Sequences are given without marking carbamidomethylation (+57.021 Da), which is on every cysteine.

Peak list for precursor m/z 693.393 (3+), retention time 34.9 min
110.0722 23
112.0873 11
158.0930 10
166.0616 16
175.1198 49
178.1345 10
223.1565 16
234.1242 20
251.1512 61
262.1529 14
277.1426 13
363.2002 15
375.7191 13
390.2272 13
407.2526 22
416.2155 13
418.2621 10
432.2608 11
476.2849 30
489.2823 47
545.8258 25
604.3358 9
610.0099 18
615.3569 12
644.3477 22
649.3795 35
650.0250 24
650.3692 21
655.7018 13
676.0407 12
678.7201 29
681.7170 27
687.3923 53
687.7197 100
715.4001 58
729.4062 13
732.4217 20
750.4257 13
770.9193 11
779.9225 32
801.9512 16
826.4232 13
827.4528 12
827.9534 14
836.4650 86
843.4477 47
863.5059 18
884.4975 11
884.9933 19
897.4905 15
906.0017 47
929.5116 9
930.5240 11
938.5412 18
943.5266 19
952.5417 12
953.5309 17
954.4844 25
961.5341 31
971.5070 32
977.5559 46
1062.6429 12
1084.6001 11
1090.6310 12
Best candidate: LHRLETLNLQNNRLTSR
Estimated confidence: 99%
Other contenders: none close
Matched intensity: 73%
Backbone bonds with an ion: 13 of 16
From protein: Podocan (PODN, Q7Z5L7)
Taxon: Homo sapiens
Stretches of unproven order: Q10-R13
Fragment assignments: [(110.07, "Imm-H"), (112.09, "Imm-R-NH3"), (158.09, "y1-NH3"), (175.12, "y1"), (223.16, "a2"), (251.15, "b2"), (262.15, "y2"), (363.20, "y3"), (375.72, "b6^2+"), (390.23, "b3-NH3"), (407.25, "b3"), (432.26, "b7^2+"), (476.28, "y4"), (489.28, "b8^2+"), (545.83, "b9^2+"), (610.01, "y15^3+"), (615.36, "y5-NH3"), (649.38, "b5"), (655.70, "y16^3+"), (687.39, "p-H2O^3+"), (687.72, "p-NH3^3+"), (715.40, "y12^2+"), (729.41, "y6-NH3"), (732.42, "b6-H2O"), (750.43, "b6"), (770.92, "y13-H2O^2+"), (779.92, "y13^2+"), (801.95, "b13^2+"), (827.45, "y14-H2O^2+"), (827.95, "y14-NH3^2+"), (836.47, "y14^2+"), (843.45, "y7-NH3"), (863.51, "b7"), (906.00, "y15-NH3^2+"), (943.53, "b16-H2O^2+"), (971.51, "y8-NH3"), (977.56, "b8"), (1062.64, "a9"), (1084.60, "y9-NH3"), (1090.63, "b9")]

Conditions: organism=Homo sapiens. Protease used: trypsin. For these spectra the fragmentation method was HCD.